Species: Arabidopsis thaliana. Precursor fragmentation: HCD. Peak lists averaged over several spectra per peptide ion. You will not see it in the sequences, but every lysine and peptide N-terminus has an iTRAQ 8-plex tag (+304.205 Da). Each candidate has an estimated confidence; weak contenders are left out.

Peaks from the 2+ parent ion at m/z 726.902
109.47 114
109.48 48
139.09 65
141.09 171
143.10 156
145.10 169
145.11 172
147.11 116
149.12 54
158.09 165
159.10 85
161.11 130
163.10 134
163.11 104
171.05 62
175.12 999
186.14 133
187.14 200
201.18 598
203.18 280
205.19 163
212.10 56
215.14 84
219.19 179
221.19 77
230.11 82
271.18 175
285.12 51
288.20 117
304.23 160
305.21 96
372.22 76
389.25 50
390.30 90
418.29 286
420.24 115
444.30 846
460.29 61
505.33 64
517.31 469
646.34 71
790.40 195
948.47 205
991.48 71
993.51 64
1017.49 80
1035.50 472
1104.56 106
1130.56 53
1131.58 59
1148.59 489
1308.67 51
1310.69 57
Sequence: LSGTGSEGATIR
P(correct): 99%
Monoisotopic mass: 1451.7887 Da
Bonds covered: 8 of 11
Labelled peaks: 175.12 -> y1 | 288.20 -> y2 | 389.25 -> y3 | 460.29 -> y4 | 517.31 -> y5 | 790.40 -> y8 | 948.47 -> y10 | 1035.50 -> y11 | 418.29 -> b1 | 505.33 -> b2 | 993.51 -> b8 | 158.09 -> y1-NH3 | 271.18 -> y2-NH3 | 372.22 -> y3-NH3 | 1017.49 -> y11-H2O | 390.30 -> a1 | 212.10 -> int. GAT-H2O | 230.11 -> int. GAT | 305.21 -> intact tag